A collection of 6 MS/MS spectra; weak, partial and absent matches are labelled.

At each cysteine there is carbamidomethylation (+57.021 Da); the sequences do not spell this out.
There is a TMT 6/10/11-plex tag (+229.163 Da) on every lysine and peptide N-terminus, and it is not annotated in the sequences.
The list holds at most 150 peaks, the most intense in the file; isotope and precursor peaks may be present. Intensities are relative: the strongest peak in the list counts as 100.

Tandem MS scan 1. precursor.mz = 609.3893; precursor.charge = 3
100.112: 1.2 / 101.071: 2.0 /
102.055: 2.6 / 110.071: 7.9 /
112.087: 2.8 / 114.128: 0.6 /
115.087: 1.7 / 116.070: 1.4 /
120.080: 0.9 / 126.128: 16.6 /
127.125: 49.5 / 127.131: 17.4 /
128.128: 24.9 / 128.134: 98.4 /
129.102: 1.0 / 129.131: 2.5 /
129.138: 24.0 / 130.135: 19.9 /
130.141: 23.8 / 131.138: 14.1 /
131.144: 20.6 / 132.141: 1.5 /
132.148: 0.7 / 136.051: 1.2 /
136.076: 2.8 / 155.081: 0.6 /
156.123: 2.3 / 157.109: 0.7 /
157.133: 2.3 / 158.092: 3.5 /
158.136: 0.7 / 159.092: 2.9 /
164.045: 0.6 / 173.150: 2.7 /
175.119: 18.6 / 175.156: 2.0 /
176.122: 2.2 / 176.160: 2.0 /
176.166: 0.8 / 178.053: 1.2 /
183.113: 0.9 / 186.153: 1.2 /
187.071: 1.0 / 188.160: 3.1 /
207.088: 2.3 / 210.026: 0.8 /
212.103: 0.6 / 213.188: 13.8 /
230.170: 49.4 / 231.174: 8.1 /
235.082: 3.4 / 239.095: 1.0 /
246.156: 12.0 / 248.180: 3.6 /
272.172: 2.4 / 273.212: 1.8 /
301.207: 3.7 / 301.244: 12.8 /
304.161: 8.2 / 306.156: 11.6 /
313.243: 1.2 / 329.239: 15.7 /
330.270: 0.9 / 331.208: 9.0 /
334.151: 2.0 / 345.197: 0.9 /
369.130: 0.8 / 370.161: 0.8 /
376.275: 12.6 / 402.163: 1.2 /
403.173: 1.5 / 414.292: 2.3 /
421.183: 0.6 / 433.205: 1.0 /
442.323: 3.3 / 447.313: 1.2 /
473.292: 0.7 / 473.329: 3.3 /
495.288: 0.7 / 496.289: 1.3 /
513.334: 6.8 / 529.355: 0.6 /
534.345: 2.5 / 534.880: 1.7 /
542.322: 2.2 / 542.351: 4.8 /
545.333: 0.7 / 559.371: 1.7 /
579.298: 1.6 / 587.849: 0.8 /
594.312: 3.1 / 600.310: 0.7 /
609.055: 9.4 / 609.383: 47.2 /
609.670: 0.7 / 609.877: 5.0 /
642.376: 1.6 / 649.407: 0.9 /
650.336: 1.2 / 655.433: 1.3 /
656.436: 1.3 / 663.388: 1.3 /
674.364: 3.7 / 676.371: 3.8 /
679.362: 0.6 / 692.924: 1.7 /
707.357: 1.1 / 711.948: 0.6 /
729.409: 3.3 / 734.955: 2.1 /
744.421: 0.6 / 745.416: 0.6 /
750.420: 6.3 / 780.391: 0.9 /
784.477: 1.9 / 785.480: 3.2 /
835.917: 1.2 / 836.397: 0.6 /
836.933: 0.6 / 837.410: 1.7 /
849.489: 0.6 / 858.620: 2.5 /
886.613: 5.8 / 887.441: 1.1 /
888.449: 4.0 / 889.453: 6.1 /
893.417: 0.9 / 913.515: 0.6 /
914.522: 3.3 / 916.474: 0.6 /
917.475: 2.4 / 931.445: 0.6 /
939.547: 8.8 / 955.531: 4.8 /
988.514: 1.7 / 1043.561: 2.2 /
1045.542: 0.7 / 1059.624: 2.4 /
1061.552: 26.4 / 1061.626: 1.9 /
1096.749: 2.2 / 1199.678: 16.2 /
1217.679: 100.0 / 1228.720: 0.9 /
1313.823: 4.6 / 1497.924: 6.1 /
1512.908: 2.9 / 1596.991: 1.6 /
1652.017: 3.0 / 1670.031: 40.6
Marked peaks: y1 +K at 376.275, y2 +H at 513.334, y3 +E at 642.376, y4 +S at 729.409, y6 +PI at 939.547, b1 +V at 329.239, b2 +I at 442.323, b3 +S at 529.355, b4 +K at 886.613, b6 +PI at 1096.749, a1 at 301.244, a4 at 858.620, prec 3+ at 609.055, imm E at 102.055, imm H at 110.071, tag ion at 230.170, reporter at 126.128, reporter at 127.125, reporter at 127.131, reporter at 128.128, reporter at 128.134, reporter at 129.131, reporter at 129.138, reporter at 130.135, reporter at 130.141, reporter at 131.138, reporter at 131.144, reporter iso1 at 132.141, reporter iso1 at 132.148, tag ion iso1 at 231.174
Best match: VISKPISEHK at M+1 - high

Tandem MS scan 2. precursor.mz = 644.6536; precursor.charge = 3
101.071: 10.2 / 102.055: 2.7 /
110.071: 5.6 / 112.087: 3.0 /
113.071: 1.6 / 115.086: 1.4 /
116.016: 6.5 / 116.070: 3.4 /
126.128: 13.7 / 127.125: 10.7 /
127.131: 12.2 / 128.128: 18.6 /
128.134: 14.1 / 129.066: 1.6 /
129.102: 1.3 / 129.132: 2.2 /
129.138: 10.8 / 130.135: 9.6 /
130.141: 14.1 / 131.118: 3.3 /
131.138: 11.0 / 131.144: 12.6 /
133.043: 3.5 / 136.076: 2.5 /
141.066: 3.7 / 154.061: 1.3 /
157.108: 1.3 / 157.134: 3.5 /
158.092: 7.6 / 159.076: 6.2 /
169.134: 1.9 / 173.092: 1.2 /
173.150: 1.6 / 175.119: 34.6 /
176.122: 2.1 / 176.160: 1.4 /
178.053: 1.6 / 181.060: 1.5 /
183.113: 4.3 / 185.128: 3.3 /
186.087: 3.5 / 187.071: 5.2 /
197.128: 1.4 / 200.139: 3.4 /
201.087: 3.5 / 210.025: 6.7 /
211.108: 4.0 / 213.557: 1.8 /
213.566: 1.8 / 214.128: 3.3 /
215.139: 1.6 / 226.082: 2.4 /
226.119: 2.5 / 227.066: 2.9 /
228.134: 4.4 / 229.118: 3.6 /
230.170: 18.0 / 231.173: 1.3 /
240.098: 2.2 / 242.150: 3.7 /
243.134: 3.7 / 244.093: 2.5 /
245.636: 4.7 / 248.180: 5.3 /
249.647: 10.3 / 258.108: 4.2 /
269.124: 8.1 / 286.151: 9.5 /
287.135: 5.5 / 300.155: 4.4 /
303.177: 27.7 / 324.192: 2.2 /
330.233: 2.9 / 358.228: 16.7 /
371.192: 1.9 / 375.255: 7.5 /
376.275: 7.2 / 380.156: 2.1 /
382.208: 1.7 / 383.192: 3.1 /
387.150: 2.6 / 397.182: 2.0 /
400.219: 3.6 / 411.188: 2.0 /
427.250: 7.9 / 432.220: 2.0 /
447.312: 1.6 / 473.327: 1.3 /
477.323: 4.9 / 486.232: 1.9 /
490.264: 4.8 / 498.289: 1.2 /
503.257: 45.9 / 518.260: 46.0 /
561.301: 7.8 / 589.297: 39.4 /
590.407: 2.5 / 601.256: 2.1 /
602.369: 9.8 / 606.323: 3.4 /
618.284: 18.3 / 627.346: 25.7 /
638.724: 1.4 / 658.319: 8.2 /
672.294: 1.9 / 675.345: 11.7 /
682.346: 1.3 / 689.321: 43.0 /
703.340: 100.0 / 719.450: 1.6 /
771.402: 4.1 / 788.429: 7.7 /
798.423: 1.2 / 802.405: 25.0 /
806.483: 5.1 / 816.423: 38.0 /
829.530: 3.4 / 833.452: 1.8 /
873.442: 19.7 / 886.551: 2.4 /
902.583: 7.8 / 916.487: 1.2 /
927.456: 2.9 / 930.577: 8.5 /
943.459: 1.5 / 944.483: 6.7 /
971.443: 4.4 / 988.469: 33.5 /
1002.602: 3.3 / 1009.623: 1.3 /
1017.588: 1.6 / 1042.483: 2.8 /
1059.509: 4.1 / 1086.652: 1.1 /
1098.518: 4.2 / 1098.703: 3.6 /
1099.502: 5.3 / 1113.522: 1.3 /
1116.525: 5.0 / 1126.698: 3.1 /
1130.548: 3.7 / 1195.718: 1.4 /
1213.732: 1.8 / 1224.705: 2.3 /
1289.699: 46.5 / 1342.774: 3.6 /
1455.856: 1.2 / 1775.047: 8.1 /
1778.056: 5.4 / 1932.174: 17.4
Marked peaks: y1 +R at 175.119, y2 +Q at 303.177, y3 +E at 432.220, y4 +A at 503.257, y5 +D at 618.284, y6 +A at 689.321, y7 +I at 802.405, y8 +A at 873.442, y9 +N[+0.9840] at 988.469, y10 +Q at 1116.525, b1 +Q at 358.228, b2 +C at 518.260, b3 +A at 589.297, b4 +N at 703.340, b5 +L at 816.423, b6 +Q at 944.483, b7 +N[+0.9840] at 1059.509, b8 +A at 1130.548, y1-H2O at 157.108, y1-NH3 at 158.092, y2-NH3 at 286.151, y4-NH3 at 486.232, y5-NH3 at 601.256, y6-NH3 at 672.294, y9-NH3 at 971.443, y10-H2O at 1098.518, y10-NH3 at 1099.502, b6-NH3 at 927.456, b7-NH3 at 1042.483, b8-NH3 at 1113.522, a1 at 330.233, a2 at 490.264, a3 at 561.301, a4 at 675.345, a5 at 788.429, a6 at 916.487, int(AI-CO) at 157.134, int(N[+0.9840]A-CO) at 159.076, int(AE-CO) at 173.092, int(AI) at 185.128, int(AN) at 186.087, int(N[+0.9840]A) at 187.071, int(NL-CO) at 200.139, int(AE) at 201.087, int(NL) at 228.134, int(EQ-H2O) at 240.098, int(LQ) at 242.150, int(QN[+0.9840]) at 244.093, int(EQ) at 258.108, int(N[+0.9840]AI) at 300.155, int(N[+0.9840]AIA) at 371.192, int(ADAE) at 387.150, imm Q at 101.071, imm E at 102.055, imm R-NH3 at 112.087, imm C(cam) at 133.043, tag ion at 230.170, reporter at 126.128, reporter at 127.125, reporter at 127.131, reporter at 128.128, reporter at 128.134, reporter at 129.132, reporter at 129.138, reporter at 130.135, reporter at 130.141, reporter at 131.138, reporter at 131.144, y1 iso1 at 176.122, tag ion iso1 at 231.173
Best match: QCANLQN[+0.9840]AIADAEQR - very high

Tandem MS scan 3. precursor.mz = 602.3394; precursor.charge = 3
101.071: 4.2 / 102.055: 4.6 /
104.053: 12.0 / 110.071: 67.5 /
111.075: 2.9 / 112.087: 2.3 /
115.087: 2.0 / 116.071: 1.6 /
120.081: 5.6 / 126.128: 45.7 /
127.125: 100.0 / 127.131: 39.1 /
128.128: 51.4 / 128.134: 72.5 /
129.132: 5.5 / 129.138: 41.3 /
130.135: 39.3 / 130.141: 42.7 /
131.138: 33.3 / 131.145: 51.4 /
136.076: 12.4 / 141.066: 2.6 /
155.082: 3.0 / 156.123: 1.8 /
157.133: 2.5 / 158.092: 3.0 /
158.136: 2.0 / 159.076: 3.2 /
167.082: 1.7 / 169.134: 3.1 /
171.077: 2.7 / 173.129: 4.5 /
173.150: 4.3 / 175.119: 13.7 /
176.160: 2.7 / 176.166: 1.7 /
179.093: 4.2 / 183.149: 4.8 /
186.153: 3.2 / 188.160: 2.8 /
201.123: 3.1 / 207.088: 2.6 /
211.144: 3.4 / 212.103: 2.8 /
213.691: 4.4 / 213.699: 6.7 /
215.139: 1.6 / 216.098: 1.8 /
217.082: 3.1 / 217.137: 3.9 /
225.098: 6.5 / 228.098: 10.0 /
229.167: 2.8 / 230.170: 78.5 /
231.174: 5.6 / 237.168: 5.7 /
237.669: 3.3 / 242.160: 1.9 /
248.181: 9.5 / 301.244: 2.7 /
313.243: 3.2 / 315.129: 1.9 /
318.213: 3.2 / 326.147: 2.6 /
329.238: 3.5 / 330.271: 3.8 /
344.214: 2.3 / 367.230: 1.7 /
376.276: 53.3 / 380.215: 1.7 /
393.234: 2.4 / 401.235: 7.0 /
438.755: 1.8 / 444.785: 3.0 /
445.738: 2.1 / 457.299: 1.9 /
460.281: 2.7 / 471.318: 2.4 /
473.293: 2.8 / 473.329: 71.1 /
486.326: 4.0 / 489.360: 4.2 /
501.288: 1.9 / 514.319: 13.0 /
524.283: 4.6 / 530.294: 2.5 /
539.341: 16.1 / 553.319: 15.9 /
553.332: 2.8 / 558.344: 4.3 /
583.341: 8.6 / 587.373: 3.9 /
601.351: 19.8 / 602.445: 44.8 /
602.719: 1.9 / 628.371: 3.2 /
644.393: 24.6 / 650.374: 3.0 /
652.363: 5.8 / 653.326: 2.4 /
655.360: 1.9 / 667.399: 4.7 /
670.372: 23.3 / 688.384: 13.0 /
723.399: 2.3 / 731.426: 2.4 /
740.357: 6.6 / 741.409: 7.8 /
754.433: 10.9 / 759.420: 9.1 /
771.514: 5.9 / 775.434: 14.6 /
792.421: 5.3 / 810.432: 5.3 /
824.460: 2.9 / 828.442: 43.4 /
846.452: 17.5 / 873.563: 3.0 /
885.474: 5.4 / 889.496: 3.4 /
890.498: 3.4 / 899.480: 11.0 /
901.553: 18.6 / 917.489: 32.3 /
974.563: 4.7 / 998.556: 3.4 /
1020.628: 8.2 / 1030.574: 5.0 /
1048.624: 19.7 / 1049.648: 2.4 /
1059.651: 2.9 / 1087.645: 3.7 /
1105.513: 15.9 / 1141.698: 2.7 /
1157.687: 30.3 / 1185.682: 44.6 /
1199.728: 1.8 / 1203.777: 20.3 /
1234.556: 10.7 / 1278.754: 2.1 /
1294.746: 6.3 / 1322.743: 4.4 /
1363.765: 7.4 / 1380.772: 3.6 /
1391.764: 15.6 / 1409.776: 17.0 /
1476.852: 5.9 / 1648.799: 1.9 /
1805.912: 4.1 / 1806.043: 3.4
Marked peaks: y1 +K at 376.276, y2 +P at 473.329, y2 2+ at 237.168, y3 +N at 587.373, y4 +G at 644.393, y5 +M at 775.434, b2 +GN at 401.235, b3 +L at 514.319, b5 +SS at 688.384, b6 +A at 759.420, b7 +S at 846.452, b8 +A at 917.489, b9 +I at 1030.574, b4-H2O at 583.341, b5-H2O at 670.372, b6-H2O at 741.409, b7-H2O at 828.442, b8-H2O at 899.480, a3 at 486.326, a6 at 731.426, a8 at 889.496, imm M at 104.053, tag ion at 230.170, reporter at 126.128, reporter at 127.125, reporter at 127.131, reporter at 128.128, reporter at 128.134, reporter at 129.132, reporter at 129.138, reporter at 130.135, reporter at 130.141, reporter at 131.138, reporter at 131.145, tag ion iso1 at 231.174, y2 2+ iso1 at 237.669, a8 iso1 at 890.498
Best match: GNLSSASAIMGNPK - very high

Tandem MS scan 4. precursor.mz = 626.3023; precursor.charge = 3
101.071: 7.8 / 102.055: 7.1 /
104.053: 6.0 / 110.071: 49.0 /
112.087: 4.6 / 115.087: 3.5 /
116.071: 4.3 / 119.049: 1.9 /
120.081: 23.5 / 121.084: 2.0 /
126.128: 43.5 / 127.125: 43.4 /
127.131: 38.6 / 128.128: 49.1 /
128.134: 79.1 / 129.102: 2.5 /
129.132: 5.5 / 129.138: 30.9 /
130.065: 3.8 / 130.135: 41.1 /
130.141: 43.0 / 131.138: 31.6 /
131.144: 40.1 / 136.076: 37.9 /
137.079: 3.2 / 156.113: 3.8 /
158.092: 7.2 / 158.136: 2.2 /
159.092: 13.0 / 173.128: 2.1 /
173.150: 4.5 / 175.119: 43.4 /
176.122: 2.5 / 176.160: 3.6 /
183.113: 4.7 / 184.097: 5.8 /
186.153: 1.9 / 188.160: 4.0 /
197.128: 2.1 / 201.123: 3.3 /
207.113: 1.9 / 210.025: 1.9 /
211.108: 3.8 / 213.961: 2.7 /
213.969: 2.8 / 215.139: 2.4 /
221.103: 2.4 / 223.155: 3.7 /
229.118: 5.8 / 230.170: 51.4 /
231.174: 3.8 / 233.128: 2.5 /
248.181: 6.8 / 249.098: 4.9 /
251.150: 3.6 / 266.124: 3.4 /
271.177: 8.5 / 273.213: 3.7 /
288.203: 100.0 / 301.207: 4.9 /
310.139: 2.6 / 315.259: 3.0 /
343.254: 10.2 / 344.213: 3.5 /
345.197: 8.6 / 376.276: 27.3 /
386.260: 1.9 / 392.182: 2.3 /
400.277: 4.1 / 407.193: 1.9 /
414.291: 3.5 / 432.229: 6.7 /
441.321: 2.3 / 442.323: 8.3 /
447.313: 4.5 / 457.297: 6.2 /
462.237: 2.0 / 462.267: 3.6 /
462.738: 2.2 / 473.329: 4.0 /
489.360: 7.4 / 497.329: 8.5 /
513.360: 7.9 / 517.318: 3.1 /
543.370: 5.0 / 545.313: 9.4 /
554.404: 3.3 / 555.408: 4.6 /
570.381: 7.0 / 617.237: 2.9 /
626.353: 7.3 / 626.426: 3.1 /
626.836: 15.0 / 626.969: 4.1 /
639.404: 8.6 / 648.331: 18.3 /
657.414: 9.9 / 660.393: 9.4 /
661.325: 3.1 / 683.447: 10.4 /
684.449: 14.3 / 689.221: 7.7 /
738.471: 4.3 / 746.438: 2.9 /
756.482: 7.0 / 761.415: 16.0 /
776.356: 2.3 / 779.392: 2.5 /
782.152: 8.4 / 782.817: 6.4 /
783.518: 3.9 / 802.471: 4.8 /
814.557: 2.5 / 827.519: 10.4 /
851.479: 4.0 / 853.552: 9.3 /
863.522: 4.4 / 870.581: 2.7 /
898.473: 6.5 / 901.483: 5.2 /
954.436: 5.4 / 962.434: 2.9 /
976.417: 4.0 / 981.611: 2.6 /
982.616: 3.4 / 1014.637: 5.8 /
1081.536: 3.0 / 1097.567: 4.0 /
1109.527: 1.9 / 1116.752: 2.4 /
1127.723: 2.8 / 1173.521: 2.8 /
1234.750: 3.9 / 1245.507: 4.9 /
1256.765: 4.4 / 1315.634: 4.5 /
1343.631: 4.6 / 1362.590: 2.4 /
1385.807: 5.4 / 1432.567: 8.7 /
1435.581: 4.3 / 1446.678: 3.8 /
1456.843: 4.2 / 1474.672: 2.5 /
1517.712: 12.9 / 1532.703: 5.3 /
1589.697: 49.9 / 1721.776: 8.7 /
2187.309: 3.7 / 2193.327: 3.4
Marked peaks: y1 +R at 175.119, y2 +L at 288.203, y8 at 976.417, y13 at 1532.703, b1 +D at 345.197, b2 +S at 432.229, b3 +L at 545.313, b6 +LQD at 901.483, b8 +GE[+21.9819] at 1109.527, b10 +FS at 1343.631, b11 +M at 1474.672, b12 +D at 1589.697, y1-NH3 at 158.092, y2-NH3 at 271.177, a3 at 517.318, a8 at 1081.536, a10 at 1315.634, a11 at 1446.678, imm Q at 101.071, imm M at 104.053, imm R-NH3 at 112.087, imm F at 120.081, tag ion at 230.170, reporter at 126.128, reporter at 127.125, reporter at 127.131, reporter at 128.128, reporter at 128.134, reporter at 129.132, reporter at 129.138, reporter at 130.135, reporter at 130.141, reporter at 131.138, reporter at 131.144, imm F iso1 at 121.084, y1 iso1 at 176.122, tag ion iso1 at 231.174
Best match: DSLLQDGEFSMDLR plus a sodium ion in place of a proton (+21.982 Da), site not determined - high

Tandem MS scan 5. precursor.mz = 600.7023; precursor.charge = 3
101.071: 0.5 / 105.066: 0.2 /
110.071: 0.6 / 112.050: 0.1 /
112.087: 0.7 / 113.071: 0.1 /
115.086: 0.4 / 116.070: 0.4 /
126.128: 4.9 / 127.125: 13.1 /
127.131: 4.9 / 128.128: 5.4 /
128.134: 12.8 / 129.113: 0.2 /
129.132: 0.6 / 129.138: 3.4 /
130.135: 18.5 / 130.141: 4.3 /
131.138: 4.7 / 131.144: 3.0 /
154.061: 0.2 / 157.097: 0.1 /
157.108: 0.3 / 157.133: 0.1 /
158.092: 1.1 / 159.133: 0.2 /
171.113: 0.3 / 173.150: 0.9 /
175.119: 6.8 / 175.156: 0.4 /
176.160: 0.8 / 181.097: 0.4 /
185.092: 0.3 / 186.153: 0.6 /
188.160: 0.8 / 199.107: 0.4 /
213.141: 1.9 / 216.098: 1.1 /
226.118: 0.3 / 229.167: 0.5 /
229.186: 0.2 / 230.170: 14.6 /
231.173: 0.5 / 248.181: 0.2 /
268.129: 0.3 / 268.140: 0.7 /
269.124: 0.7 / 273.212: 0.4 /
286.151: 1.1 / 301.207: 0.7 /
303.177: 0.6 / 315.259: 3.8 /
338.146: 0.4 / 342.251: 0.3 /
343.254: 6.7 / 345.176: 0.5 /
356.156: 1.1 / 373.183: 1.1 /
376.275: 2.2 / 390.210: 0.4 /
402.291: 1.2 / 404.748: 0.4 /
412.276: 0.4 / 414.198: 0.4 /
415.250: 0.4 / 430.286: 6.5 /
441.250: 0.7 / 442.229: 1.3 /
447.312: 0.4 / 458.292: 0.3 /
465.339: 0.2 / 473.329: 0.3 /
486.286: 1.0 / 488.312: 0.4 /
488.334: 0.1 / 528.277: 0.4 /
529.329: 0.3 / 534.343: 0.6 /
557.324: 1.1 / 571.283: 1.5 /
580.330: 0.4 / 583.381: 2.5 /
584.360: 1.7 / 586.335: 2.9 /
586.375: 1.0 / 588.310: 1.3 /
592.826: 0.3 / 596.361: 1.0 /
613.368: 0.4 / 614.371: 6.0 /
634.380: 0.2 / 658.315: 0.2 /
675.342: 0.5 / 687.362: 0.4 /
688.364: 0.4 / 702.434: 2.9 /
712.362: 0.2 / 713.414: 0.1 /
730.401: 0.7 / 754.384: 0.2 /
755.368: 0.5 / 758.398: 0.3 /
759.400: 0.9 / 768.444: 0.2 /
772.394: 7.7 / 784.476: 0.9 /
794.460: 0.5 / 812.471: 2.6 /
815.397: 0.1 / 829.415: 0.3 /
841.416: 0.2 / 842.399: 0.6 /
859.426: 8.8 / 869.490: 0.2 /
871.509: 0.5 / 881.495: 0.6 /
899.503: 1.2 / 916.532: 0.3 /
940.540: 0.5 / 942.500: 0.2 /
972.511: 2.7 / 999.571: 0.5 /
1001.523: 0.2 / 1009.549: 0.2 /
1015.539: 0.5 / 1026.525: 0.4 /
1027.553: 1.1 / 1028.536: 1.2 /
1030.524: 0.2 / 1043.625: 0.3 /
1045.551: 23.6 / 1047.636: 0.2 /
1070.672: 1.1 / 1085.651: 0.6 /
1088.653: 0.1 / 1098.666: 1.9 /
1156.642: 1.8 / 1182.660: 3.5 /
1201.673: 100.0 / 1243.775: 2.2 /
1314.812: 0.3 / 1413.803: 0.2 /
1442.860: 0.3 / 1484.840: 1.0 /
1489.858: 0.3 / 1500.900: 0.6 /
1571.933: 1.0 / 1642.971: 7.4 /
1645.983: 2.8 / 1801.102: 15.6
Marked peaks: y1 +K at 376.275, y2 +A at 447.312, y3 +S at 534.343, y5 +PA at 702.434, y8 +PSK at 1243.775, y9 +A at 1314.812, y11 +GA at 1442.860, b1 +A at 301.207, b3 +GG at 415.250, b4 +A at 486.286, b5 +A at 557.324, b8 +PSK at 1098.666, y2-NH3 at 430.286, a1 at 273.212, a4 at 458.292, a5 at 529.329, a8 at 1070.672, tag ion at 230.170, reporter at 126.128, reporter at 127.125, reporter at 127.131, reporter at 128.128, reporter at 128.134, reporter at 129.132, reporter at 129.138, reporter at 130.135, reporter at 130.141, reporter at 131.138, reporter at 131.144, tag ion iso1 at 231.173
Best match: AGGAAPSKPASAK - low

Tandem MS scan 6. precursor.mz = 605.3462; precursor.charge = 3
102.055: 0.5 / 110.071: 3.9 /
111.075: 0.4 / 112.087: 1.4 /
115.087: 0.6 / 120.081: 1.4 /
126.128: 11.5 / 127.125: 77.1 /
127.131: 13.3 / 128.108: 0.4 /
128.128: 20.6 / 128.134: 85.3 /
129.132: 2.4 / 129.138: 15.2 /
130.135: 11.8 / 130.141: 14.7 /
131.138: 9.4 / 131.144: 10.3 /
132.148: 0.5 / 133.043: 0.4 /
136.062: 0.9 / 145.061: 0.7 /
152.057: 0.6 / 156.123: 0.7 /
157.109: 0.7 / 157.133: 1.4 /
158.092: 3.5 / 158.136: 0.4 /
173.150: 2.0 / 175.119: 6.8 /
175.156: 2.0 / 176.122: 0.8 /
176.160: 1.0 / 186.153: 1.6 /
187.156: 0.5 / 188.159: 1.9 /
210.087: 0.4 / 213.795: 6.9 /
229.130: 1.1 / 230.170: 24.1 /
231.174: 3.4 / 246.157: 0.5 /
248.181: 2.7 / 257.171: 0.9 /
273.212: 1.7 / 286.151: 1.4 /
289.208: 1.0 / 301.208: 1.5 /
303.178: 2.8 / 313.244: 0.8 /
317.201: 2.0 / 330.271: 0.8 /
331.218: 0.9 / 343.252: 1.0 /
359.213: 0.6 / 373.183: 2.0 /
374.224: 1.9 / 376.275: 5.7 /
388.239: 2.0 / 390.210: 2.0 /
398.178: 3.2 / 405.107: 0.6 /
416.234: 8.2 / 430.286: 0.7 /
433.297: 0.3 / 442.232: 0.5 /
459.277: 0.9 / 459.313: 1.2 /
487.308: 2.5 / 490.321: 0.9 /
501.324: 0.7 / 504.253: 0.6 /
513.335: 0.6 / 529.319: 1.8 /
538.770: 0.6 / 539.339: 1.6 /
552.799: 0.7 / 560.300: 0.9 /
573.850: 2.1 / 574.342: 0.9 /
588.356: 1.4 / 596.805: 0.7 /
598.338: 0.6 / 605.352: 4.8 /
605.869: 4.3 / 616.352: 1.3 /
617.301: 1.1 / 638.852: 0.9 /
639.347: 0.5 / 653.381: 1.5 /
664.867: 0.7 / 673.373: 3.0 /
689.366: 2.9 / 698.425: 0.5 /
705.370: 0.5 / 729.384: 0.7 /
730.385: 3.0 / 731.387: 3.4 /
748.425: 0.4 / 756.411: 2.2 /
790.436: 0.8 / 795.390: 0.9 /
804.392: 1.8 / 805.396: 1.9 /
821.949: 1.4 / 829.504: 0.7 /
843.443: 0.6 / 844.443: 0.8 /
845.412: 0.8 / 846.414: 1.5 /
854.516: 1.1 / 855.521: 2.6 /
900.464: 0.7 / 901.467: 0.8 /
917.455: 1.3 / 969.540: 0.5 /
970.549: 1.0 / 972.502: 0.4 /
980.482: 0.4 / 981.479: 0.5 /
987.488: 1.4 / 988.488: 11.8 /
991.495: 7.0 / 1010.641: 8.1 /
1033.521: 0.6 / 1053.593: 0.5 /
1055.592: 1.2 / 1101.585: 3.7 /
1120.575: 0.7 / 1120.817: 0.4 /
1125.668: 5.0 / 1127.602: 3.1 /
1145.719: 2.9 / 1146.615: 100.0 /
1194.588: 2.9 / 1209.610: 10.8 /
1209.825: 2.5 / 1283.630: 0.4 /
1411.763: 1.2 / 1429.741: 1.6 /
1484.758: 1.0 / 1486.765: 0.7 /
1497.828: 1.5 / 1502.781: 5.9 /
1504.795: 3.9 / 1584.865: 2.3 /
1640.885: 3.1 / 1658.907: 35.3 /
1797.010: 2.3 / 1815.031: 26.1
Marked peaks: y1 +K at 376.275, y2 +Y at 539.339, y3 +N at 653.381, y4 +K at 1010.641, y5 +D at 1125.668, y9 at 1497.828, b1 +S at 317.201, b2 +G at 374.224, b3 +L at 487.308, b4 +S at 574.342, b5 +D at 689.366, b6 +D at 804.392, a1 at 289.208, a3 at 459.313, tag ion at 230.170, reporter at 126.128, reporter at 127.125, reporter at 127.131, reporter at 128.128, reporter at 128.134, reporter at 129.132, reporter at 129.138, reporter at 130.135, reporter at 130.141, reporter at 131.138, reporter at 131.144, reporter iso1 at 132.148, tag ion iso1 at 231.174, b6 iso1 at 805.396
Best match: SGLSDDKNYK - high

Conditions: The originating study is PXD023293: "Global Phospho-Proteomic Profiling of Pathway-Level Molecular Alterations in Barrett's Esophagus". Sample from Homo sapiens. Proteolysis was carried out with trypsin. MS used: Q Exactive HF-X. Fragment peaks have been charge-reduced to 1+ wherever their charge could be determined.